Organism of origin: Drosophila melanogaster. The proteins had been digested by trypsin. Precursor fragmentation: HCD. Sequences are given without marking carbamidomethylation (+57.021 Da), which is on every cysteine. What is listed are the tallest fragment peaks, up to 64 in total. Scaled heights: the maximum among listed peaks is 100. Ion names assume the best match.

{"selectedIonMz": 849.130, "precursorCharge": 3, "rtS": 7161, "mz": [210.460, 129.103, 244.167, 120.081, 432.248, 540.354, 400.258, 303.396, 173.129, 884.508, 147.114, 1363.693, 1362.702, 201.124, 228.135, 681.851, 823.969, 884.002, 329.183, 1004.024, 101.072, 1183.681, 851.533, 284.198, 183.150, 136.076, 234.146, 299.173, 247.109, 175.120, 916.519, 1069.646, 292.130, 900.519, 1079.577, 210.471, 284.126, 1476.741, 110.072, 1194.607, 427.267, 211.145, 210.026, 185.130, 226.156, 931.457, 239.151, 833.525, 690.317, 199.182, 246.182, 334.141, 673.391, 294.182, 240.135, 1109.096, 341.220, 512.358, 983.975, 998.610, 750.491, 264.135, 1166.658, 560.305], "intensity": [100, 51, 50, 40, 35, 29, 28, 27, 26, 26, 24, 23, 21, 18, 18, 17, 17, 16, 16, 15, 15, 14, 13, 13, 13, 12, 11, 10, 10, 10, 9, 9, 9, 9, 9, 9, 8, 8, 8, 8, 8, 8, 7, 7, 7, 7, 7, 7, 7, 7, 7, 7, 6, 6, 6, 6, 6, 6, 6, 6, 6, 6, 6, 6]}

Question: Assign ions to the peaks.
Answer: 101.072 [immonium Q]; 120.081 [immonium F]; 129.103 [y1-H2O+]; 136.076 [immonium Y]; 147.114 [y1+]; 234.146 [y2+]; 239.151 [b2-H2O+]; 240.135 [b2-NH3+]; 284.126 [int. PAD]; 284.198 [int. GLL]; 299.173 [int. QGL]; 427.267 [b4+]; 432.248 [y4+]; 512.358 [a5+]; 540.354 [b5+]; 560.305 [y5+]; 673.391 [y6+]; 681.851 [y12++]; 690.317 [int. PADYDK]; 750.491 [b7+]; 833.525 [b8-H2O+]; 851.533 [b8+]; 916.519 [y8+]; 998.610 [b9+]; 1069.646 [b10+]; 1079.577 [y9+]; 1166.658 [b11-NH3+]; 1183.681 [b11+]; 1194.607 [y10+]; 1362.702 [y12+]; 1363.693 [y12+ isotope]; 1476.741 [y13+]

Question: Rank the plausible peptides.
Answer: KQGLLPLTFANPADYDKIQPTSK (prob. 99%)

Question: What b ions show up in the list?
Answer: b4, b5, b7, b8, b9, b10 and b11.